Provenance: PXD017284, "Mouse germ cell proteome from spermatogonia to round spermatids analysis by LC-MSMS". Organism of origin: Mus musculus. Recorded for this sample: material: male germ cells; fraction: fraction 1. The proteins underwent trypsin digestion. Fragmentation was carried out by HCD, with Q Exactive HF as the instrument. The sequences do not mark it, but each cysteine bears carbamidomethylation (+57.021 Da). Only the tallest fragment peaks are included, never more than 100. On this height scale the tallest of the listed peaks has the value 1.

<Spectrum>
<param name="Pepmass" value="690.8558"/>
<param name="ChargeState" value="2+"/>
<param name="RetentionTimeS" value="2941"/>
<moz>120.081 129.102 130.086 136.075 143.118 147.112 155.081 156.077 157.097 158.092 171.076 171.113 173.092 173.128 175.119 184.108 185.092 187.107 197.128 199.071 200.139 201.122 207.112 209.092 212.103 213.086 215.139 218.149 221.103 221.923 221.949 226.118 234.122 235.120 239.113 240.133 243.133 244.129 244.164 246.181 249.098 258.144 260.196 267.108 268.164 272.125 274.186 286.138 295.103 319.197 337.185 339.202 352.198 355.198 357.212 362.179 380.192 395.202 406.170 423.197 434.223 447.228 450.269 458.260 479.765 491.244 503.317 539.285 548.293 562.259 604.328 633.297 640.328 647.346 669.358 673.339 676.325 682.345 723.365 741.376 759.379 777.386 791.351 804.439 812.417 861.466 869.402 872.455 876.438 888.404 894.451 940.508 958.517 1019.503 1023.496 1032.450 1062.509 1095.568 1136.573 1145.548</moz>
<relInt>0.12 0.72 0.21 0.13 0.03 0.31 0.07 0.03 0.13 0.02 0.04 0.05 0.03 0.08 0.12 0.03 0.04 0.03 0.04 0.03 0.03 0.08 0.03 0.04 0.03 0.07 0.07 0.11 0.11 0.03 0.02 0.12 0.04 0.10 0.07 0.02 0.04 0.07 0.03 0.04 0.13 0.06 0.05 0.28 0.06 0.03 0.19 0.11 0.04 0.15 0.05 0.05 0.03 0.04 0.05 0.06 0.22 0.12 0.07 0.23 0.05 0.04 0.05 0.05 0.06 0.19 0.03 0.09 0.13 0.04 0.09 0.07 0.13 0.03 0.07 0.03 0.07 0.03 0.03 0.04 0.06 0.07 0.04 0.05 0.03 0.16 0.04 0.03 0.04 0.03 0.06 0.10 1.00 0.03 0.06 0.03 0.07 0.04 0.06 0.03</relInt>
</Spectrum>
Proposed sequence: (carb)-IEHPGLSIGDTAK, probability 90%
Explained intensity: 64%
Cleavages seen: 11 of 12
Protein's organism: Mus musculus
Observed mass: 1379.697 Da
Residues the ladder does not order: L6-S7
Annotation:
* 129.102 = a1
* 130.086 = y1-NH3
* 143.118 = GL-CO internal
* 147.112 = y1
* 155.081 = PG internal
* 157.097 = b1
* 171.113 = GL internal
* 173.092 = TA internal
* 200.139 = y2-H2O
* 201.122 = y2-NH3
* 218.149 = y2
* 235.120 = HP internal
* 239.113 = EH-CO internal
* 249.098 = EH-H2O internal
* 258.144 = a2
* 267.108 = EH internal
* 268.164 = PGL internal
* 286.138 = b2
* 319.197 = y3
* 355.198 = PGLS internal
* 380.192 = b7-H2O²⁺
* 395.202 = a3
* 423.197 = b3
* 434.223 = y4
* 479.765 = y10²⁺
* 491.244 = y5
* 539.285 = y11-H2O²⁺
* 548.293 = y11²⁺
* 604.328 = y6
* 682.345 = parent-NH3²⁺
* 759.379 = b7-H2O
* 777.386 = b7
* 804.439 = y8
* 861.466 = y9
* 872.455 = b8-H2O
* 940.508 = y10-H2O
* 958.517 = y10
* 1062.509 = b10
* 1095.568 = y11
* 1145.548 = b11-H2O